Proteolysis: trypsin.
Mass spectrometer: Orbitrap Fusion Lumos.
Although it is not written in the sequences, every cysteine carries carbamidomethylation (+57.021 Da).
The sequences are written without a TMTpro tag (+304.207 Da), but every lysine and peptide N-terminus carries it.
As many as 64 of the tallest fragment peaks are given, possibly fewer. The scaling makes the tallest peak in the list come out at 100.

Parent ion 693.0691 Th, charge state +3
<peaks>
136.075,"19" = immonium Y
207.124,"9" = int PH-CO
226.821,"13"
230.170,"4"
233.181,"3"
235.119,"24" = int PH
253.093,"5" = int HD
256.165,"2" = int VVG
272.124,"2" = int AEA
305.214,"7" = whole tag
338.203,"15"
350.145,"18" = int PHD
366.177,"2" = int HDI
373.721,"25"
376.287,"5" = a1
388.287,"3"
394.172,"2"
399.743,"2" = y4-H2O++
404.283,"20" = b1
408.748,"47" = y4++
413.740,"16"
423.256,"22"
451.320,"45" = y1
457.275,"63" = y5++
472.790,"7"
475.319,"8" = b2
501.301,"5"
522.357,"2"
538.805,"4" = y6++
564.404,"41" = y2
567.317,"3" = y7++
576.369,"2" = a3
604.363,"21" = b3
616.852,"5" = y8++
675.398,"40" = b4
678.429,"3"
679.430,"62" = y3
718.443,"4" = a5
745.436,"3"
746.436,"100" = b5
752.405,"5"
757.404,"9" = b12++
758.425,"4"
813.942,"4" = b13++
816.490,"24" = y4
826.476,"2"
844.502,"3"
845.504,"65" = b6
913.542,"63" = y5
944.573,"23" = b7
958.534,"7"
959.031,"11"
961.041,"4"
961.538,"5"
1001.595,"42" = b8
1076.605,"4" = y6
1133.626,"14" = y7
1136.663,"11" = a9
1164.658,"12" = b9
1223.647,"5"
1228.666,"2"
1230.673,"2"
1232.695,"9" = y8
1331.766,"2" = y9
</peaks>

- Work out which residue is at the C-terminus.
  Lysine, symbol K.

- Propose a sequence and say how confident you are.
  - VAEAAVVGYPHDIK (prob. 99%)

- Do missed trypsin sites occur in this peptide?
  Count: 0.